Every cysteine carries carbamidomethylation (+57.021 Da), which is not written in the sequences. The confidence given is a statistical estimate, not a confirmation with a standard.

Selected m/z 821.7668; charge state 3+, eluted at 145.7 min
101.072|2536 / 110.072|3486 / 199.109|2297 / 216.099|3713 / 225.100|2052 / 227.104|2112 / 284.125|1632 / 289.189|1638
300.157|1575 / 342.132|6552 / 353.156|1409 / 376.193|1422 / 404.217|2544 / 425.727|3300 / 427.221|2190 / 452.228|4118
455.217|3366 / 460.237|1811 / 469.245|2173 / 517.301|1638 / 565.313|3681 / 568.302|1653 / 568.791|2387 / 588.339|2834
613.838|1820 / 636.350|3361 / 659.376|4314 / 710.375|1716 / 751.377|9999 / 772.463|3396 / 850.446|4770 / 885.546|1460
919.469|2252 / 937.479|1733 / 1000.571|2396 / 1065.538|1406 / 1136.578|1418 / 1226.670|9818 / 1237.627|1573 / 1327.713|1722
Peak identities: 289.189: y3, 404.217: y4, 517.301: y5, 588.339: y6, 659.376: y7, 772.463: y8, 885.546: y9, 1000.571: y10, 1226.670: y12, 613.838: y12²⁺, 1327.713: y13, 225.100: b2, 353.156: b3, 452.228: b4, 565.313: b5, 636.350: b6, 751.377: b7, 376.193: b7²⁺, 850.446: b8, 425.727: b8²⁺, 937.479: b9, 469.245: b9²⁺, 1065.538: b10, 1136.578: b11, 568.791: b11²⁺, 1237.627: b12, 919.469: b9-H2O, 460.237: b9-H2O²⁺, 199.109: int(TP), 216.099: int(SQ), 227.104: int(PE), 300.157: int(LAD), 342.132: int(PED), 455.217: int(PEDI), 568.302: int(PEDII), 101.072: immonium Q, 110.072: immonium H
Potential peptides: {"HSQVLADVSQATPEDIIAAIDAAK": 0.99}
PTMs: none | Cleavages seen: 19 of 23 | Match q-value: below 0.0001 | Taxon: Candida albicans

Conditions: The sample comes from Candida albicans. Recorded for this sample: material: isolated mitochondria; extract: FASP trypsin digest. The proteins had been digested by trypsin. Fragment spectra were generated by HCD and measured on LTQ Orbitrap Elite.